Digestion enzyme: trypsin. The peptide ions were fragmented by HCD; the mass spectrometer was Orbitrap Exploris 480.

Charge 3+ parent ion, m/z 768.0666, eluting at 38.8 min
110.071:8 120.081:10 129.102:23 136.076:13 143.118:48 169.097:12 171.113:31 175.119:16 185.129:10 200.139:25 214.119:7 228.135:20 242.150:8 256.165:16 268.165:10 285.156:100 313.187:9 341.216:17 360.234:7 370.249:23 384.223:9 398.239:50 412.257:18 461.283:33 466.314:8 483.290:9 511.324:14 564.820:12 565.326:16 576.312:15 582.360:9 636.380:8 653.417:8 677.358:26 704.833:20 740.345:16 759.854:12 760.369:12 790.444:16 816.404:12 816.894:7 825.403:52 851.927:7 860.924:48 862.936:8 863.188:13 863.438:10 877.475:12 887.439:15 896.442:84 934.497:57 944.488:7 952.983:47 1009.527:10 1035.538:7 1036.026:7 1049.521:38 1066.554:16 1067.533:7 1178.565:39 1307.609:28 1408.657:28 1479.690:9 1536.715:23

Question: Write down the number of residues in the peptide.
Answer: The peptide has 23 residues.

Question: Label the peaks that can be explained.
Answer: 175.12 is y1+; 360.23 is y3+; 461.28 is y4+; 576.31 is y5+; 677.36 is y6+; 790.44 is y7+; 877.48 is y8+; 934.50 is y9+; 1049.52 is y10+; 1178.57 is y11+; 1307.61 is y12+; 1408.66 is y13+; 704.83 is y13++; 1479.69 is y14+; 740.35 is y14++; 1536.72 is y15+; 825.40 is y16++; 860.92 is y17++; 896.44 is y18++; 952.98 is y19++; 1009.53 is y20++; 1066.55 is y21++; 171.11 is b2+; 285.16 is b3+; 398.24 is b4+; 511.32 is b5+; 582.36 is b6+; 759.85 is y15-H2O++; 816.40 is y16-H2O++; 816.89 is y16-NH3++; 887.44 is y18-H2O++; 143.12 is a2+; 185.13 is LA internal; 200.14 is NL-CO internal; 214.12 is VN internal; 228.14 is NL internal; 242.15 is ALG internal; 256.17 is LAA internal; 313.19 is AALG internal; 341.22 is NLL internal; 412.26 is NLLA internal

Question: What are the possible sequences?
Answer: AVNLLAALGATEEDGSLTDTGKR
Estimated probability: 99%